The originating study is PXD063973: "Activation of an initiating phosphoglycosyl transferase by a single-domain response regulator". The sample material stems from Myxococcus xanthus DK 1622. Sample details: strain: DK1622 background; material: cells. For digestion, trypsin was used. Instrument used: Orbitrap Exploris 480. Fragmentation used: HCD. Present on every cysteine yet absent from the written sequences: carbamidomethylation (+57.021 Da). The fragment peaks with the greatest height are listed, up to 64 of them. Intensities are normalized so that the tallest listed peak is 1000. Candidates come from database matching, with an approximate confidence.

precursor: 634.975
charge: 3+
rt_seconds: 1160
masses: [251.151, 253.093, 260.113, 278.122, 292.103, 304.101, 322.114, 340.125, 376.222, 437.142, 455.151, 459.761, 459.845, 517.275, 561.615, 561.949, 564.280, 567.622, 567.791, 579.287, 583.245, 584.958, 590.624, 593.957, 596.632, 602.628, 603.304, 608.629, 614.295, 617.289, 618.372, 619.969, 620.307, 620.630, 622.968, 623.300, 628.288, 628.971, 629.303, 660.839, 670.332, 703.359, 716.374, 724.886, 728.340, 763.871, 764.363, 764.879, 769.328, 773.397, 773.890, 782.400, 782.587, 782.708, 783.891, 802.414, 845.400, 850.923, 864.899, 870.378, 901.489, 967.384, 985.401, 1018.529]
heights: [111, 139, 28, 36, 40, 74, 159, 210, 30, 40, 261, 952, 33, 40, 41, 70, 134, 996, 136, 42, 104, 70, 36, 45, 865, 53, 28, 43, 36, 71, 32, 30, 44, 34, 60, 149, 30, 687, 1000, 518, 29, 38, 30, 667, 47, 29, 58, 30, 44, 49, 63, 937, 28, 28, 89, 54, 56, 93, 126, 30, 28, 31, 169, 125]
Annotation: int(HD) = 253.093 | b3-H2O = 322.114 | b3 = 340.125 | b4-H2O = 437.142 | b4 = 455.151 | y7^2 = 459.761 | y8^2 = 517.275 | y4 = 564.280 | y13^3 = 567.622 | b5 = 583.245 | y14^3 = 596.632 | parent-H2O^3 = 628.971 | parent-NH3^3 = 629.303 | y10^2 = 660.839 | y5-NH3 = 703.359 | y11-NH3^2 = 716.374 | y11^2 = 724.886 | b6 = 769.328 | y12-H2O^2 = 773.397 | y12-NH3^2 = 773.890 | y12^2 = 782.400 | y6-NH3 = 802.414 | y13^2 = 850.923 | b14^2 = 864.899 | b7 = 870.378 | y7-NH3 = 901.489 | b8-H2O = 967.384 | b8 = 985.401
Top candidate: DSHDKWTDVVRPYER
Match probability: 0.99
Modifications: none | Formula: C83H123N25O27 | Share of listed intensity explained: 82% | Bonds covered: 10 of 14 | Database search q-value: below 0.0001 | Source protein: OB-fold nucleic acid binding domain protein (MXAN_2808, Q1D8J8) | Location: 334-348 | Measured neutral mass: 1901.903 Da | Residues whose order the peaks leave open: V9-R11, P12-E14